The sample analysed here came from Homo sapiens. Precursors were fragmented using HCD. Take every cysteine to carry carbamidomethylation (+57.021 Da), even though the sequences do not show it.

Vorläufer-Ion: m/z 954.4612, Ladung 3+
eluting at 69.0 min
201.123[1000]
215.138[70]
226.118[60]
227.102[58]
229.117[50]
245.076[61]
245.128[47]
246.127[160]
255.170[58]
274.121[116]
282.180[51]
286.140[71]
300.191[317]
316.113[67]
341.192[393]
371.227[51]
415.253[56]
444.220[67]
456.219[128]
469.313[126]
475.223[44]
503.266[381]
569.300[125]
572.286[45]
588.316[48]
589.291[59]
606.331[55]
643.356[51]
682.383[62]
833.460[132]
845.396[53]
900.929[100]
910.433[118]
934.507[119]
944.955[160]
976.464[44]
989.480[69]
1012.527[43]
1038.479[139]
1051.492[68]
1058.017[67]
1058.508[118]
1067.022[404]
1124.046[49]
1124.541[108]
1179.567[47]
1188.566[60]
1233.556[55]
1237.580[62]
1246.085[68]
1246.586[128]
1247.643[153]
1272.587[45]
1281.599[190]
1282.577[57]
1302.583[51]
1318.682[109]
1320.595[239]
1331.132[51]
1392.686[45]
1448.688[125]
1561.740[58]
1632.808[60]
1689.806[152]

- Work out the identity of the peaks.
  201.123 (b2), 229.117 (int(LD)), 245.076 (int(DE)), 245.128 (int(PF)), 282.180 (b3-H2O), 286.140 (int(VAD)), 300.191 (b3), 316.113 (int(ADE)), 341.192 (y3), 371.227 (b4), 444.220 (int(PFAQ)), 456.219 (y4), 569.300 (y5), 572.286 (int(PFAQGA)), 682.383 (y6), 900.929 (y16-NH3(2+)), 944.955 (y17(2+)), 989.480 (y8), 1058.017 (y19-H2O(2+)), 1058.508 (y19-NH3(2+)), 1067.022 (y19(2+)), 1124.046 (y20(2+)), 1124.541 (y20(2+) M+1), 1179.567 (y21-H2O(2+)), 1188.566 (y21(2+)), 1233.556 (y10), 1237.580 (y22-NH3(2+)), 1246.085 (y22(2+)), 1246.586 (y22(2+) M+1), 1272.587 (y23-H2O(2+)), 1281.599 (y23(2+)), 1302.583 (y11-H2O), 1320.595 (y11), 1331.132 (y24(2+)), 1448.688 (y12), 1561.740 (y13), 1632.808 (y14), 1689.806 (y15)

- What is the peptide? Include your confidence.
  SLVADENPFAQGALKSEDCFILDHGK
Est. probability: 0.99
Lower-ranked matches: none in contention